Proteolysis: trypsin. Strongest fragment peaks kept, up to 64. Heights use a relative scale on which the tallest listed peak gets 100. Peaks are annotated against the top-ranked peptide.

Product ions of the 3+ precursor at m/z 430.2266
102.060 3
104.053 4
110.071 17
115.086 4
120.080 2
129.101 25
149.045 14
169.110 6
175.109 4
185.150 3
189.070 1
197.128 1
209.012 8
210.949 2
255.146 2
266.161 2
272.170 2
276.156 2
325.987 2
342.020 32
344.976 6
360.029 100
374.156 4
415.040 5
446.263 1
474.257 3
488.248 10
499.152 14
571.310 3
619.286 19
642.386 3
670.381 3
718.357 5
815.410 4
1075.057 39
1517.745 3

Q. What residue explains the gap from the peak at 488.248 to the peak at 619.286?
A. Observed difference: 131.038. Matching residue: methionine (M). Residue mass: 131.040.

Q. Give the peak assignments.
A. immonium M 104.053, immonium H 110.071, y2-NH3 255.146, b2 266.161, y2 272.170, a4 446.263, b4 474.257, y4 488.248, b5 571.310, y5 619.286, a6 642.386, b6 670.381, y6 718.357, y7 815.410

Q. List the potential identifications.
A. KHHAPVMESPR, 90%

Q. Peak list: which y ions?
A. y2, y4, y5, y6 and y7.

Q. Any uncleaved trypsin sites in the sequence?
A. Missed cleavages: 1; C-terminal to K1.